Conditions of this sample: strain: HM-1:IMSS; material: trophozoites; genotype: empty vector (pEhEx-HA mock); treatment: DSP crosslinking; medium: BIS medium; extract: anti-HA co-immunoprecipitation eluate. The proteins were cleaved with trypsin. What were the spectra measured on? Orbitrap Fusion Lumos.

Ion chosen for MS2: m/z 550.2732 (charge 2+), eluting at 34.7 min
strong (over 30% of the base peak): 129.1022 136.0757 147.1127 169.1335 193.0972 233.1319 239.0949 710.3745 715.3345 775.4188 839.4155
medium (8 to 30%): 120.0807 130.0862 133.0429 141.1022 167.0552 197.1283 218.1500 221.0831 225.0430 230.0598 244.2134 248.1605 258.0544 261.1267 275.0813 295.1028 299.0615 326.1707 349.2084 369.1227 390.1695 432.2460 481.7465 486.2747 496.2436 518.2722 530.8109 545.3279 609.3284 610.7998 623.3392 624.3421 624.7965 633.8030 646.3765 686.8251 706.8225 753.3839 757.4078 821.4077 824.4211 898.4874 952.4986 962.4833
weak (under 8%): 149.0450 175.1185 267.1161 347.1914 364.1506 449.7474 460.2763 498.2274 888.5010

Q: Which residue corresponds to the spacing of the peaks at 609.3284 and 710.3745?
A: Peak-to-peak difference 101.0461; matches threonine (T), residue mass 101.0477.

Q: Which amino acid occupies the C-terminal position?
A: K, that is, lysine.

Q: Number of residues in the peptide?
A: 9 residues long.

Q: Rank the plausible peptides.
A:
- M(ox)LETLM(ox)TTK, probability 99%

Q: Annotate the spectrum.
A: y1 +K (147.1127) | y2 +T (248.1605) | y3 +T (349.2084) | y4 +M(ox) (496.2436) | y5 +L (609.3284) | y6 +T (710.3745) | y7 +E (839.4155) | y8 +L (952.4986) | b2 +M(ox)L (261.1267) | b3 +E (390.1695) | y1-H2O (129.1022) | y1-NH3 (130.0862) | y4-CH4SO (432.2460) | y5-CH4SO (545.3279) | y6-CH4SO (646.3765) | y7-CH4SO (775.4188) | y7-H2O (821.4077) | y8-CH4SO (888.5010) | b2-CH4SO (197.1283) | b3-CH4SO (326.1707) | a2 (233.1319) | p-CH4SO^2 (518.2722)

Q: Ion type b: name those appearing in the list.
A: b2 and b3.